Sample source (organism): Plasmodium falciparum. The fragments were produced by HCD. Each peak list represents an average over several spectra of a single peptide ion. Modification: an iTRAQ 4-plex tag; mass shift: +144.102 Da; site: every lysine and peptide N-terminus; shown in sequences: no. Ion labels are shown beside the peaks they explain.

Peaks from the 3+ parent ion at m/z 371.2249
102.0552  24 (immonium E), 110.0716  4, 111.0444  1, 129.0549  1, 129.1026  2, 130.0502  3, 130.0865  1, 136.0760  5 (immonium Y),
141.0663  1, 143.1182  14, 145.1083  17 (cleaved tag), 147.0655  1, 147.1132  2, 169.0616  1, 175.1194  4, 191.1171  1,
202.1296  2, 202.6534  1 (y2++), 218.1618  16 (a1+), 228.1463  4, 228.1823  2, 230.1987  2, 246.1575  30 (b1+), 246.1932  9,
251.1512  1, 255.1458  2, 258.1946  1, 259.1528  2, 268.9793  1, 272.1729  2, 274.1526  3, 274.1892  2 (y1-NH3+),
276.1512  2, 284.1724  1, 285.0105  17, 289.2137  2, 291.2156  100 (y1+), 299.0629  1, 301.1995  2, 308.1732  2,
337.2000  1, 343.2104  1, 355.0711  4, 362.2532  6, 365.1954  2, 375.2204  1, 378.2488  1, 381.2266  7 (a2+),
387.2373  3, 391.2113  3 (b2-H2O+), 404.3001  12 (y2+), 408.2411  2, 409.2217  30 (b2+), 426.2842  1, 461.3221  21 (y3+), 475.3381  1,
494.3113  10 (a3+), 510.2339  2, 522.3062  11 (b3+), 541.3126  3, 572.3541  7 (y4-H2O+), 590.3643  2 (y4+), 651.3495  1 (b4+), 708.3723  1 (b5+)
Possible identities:
  TYLEGLK, probability 0.99
Mods: only the fixed ones; Theoretical neutral mass: 1110.6528 Da; Share of listed intensity explained: 71%; Cleavages seen: 6 of 6; Protein's organism: Plasmodium falciparum